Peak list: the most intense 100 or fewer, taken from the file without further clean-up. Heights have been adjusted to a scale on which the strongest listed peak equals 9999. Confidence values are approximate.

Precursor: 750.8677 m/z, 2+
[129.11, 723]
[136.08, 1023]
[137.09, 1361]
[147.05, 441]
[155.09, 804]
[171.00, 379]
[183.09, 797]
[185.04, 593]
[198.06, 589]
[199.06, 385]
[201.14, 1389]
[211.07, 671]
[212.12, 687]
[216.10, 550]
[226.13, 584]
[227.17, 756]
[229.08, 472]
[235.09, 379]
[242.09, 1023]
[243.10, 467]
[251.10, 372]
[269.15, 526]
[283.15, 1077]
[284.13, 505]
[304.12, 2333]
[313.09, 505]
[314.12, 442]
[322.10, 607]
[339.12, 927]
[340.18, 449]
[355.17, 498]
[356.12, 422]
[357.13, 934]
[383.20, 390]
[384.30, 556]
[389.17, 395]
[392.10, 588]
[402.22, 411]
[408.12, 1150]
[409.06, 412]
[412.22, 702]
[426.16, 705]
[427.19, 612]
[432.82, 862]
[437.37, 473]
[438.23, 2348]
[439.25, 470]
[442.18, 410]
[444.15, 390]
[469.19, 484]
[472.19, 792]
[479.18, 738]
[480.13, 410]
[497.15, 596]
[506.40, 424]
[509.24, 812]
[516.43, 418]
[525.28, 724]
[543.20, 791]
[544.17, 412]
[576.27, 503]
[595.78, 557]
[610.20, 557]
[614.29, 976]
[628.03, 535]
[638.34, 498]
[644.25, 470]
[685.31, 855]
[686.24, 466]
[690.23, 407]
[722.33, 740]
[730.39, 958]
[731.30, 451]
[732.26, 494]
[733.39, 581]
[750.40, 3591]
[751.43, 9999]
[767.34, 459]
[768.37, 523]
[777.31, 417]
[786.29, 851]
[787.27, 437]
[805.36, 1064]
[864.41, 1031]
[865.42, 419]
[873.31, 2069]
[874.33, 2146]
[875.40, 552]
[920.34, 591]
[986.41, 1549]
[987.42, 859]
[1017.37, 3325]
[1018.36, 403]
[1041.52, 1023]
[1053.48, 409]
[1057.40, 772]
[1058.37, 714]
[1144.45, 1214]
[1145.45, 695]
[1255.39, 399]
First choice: EVQSALSTAAADDSK[+8.0142] [confident, 99%]
Mods: a heavy SILAC label on K15
Elemental formula: C54[13C]6H101N15[15N]2O27
Calculated monoisotopic mass: 1499.7195 Da
Precursor mass error: +0.9 ppm
Matched intensity: 26%
Bonds covered: 12 of 14
Protein match: Chromodomain Y-like protein (CDYL, Q9Y232)
Precursor neutral mass: 1499.721 Da
Ion assignments: [(137.09, "y1-H2O"), (155.09, "y1"), (201.14, "a2"), (211.07, "b2-H2O"), (229.08, "b2"), (242.09, "y2"), (339.12, "b3-H2O or y3-H2O"), (357.13, "y3 or b3"), (426.16, "b4-H2O"), (437.37, "y9^2+"), (444.15, "b4"), (472.19, "y4"), (497.15, "b5-H2O"), (543.20, "y5"), (610.20, "b6-H2O"), (614.29, "y6"), (685.31, "y7"), (786.29, "y8"), (787.27, "y8 isotope"), (873.31, "y9"), (986.41, "y10"), (987.42, "y10 isotope"), (1057.40, "y11"), (1144.45, "y12"), (1145.45, "y12 isotope")]

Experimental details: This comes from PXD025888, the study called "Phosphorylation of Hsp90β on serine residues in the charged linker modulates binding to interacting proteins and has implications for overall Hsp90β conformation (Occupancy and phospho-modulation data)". Species sampled: Homo sapiens. MS used: Orbitrap Fusion. MS2 resolution: low (0.5 m/z tolerance).